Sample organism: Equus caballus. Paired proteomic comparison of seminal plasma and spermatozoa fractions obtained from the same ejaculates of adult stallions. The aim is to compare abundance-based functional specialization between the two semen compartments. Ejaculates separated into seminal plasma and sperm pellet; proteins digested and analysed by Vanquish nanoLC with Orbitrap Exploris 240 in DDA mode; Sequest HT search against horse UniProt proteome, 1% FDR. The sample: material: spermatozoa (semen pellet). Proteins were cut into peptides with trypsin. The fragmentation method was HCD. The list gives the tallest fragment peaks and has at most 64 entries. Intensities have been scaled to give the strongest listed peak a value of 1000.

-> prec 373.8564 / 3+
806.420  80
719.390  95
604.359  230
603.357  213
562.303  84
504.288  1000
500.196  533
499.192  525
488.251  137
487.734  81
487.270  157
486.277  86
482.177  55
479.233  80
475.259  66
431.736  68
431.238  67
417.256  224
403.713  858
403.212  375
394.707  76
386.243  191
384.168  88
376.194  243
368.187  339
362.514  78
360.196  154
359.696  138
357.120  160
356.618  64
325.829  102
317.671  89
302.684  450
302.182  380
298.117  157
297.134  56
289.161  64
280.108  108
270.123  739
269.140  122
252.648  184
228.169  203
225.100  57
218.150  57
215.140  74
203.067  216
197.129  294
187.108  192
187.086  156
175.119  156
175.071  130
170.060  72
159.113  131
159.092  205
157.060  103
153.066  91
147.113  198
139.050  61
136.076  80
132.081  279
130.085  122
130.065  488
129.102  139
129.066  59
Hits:
#1 QWSDVSNRK, probability 99%
Modified residues: none | Theoretical neutral mass: 1118.5469 Da | Error: +0.4 ppm | Bond coverage: 6 of 8 | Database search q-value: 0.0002 | Protein: Lactotransferrin (LTF, O77811) | Protein positions: 366-374 | Species: Equus caballus | Measured neutral mass: 1118.547 Da
Ions assigned: [(147.113, "y1"), (417.256, "y3"), (504.288, "y4"), (252.648, "y4 2+"), (603.357, "y5"), (302.182, "y5 2+"), (359.696, "y6 2+"), (403.212, "y7 2+"), (129.102, "y1-H2O"), (130.085, "y1-NH3"), (486.277, "y4-H2O"), (487.734, "y8-NH3 2+"), (297.134, "b2-H2O"), (298.117, "b2-NH3"), (384.168, "b3-H2O"), (499.192, "b4-H2O"), (159.092, "imm. W")]